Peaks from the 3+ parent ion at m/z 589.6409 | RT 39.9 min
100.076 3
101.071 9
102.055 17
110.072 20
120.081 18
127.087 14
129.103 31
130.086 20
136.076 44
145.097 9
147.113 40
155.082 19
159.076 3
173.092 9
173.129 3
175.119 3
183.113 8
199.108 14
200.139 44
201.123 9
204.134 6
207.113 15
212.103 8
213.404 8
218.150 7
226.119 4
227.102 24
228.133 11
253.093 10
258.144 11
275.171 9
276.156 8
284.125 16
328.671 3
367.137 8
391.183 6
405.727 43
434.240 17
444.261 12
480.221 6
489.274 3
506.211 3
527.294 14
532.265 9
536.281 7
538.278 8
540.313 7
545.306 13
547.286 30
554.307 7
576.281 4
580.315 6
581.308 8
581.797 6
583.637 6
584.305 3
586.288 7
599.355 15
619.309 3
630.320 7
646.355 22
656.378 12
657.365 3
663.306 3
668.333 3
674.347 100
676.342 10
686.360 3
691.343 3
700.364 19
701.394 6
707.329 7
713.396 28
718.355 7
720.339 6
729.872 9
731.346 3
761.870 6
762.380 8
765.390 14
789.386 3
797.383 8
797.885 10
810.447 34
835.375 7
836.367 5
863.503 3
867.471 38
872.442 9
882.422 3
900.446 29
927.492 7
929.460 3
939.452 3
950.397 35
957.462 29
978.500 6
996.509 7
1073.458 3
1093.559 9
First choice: RSSITEPEGPGGPNIQK
P(correct): 99%
Mods: none
Elemental formula: C74H123N23O27
Monoisotopic mass: 1765.8959 Da
Bond coverage: 12 of 16
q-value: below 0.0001
Source protein: Apoptosis-stimulating of p53 protein 1 (Ppp1r13b, Q62415)
Precursor neutral mass: 1765.901 Da
Order taken from the database: R1-S2, S3-I4, P13-I15
Interpreted peaks:
| m/z | ion |
|---|---|
| 101.071 | imm. Q |
| 102.055 | imm. E |
| 127.087 | internal GP-CO |
| 129.103 | y1-H2O |
| 130.086 | y1-NH3 |
| 147.113 | y1 |
| 155.082 | internal GP |
| 173.129 | internal SI-CO |
| 183.113 | internal SI-H2O |
| 199.108 | internal EP-CO |
| 201.123 | internal SI |
| 212.103 | internal PN |
| 227.102 | internal EP |
| 258.144 | y2-NH3 |
| 275.171 | y2 |
| 284.125 | internal PEG |
| 328.671 | b6-H2O++ |
| 405.727 | y8++ |
| 434.240 | y9++ |
| 444.261 | b4 |
| 527.294 | b5-H2O |
| 536.281 | internal PGGPNI |
| 538.278 | y11-H2O++ |
| 545.306 | b5 |
| 547.286 | y11++ |
| 583.637 | prec-H2O+++ |
| 599.355 | y5 |
| 646.355 | a6 |
| 656.378 | y6 |
| 674.347 | b6 |
| 713.396 | y7 |
| 762.380 | y15++ |
| 797.383 | y16-NH3++ |
| 797.885 | y16-NH3++ M+1 |
| 810.447 | y8 |
| 867.471 | y9 |
| 882.422 | b8-H2O |
| 900.446 | b8 |
| 939.452 | b9-H2O |
| 957.462 | b9 |
| 978.500 | y10-H2O |
| 996.509 | y10 |
| 1093.559 | y11 |
Likely also present: NLDDTIDDEK [z=2] - b2 228.133, y2 276.156, y3 391.183, y4 506.211, y6 720.339, y7 835.375, y8 950.397

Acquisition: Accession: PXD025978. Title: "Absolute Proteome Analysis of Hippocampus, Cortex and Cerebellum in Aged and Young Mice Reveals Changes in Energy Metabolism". The origin of the sample is Mus musculus. Sample details: strain: C57BL/10J; extract: SDS lysate, MED FASP LysC and trypsin digest. Cleavage enzyme: trypsin. Instrument used: Q Exactive HF. Fragmentation used: HCD.